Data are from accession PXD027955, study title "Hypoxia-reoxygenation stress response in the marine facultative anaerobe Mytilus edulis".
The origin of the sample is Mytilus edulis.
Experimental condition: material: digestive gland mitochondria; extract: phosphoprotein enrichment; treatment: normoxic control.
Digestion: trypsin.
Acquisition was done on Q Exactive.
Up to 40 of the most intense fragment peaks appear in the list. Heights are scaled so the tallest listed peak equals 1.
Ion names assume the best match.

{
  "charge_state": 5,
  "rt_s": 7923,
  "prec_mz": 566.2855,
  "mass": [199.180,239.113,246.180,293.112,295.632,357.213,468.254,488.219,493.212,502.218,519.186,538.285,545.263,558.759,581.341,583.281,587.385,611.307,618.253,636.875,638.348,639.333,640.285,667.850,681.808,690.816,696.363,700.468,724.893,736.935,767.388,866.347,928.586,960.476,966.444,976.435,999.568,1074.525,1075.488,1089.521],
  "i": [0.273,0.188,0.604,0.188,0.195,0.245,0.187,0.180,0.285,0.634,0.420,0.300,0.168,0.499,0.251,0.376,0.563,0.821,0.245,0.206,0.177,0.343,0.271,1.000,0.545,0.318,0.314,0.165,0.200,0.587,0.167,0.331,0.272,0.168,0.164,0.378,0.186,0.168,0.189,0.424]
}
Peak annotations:
ion	m/z
y11²⁺	667.850
y10²⁺	611.307
b8²⁺	502.218
y2	246.180
b11-H2O²⁺	681.808
b9²⁺	558.759
b4	519.186
y5	639.333
b11²⁺	690.816
y4	538.285
b8-H2O²⁺	493.212
b10²⁺	640.285
b5	618.253
y3-H2O	357.213
internal TH	239.113
internal YE	293.112
internal VRPD	468.254
y8	966.444
Top hit: C(cam)KDDVFTHLYTLIVRPDN(deam)TYEVK 95%
Modifications: carbamidomethylation on C1 and deamidation on N18 | Elemental formula: C127H195N31O40S | Theoretical neutral mass: 2826.3898 Da | Error: +0.5 ppm | Matched intensity: 55% | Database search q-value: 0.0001 | Measured neutral mass: 2826.391 Da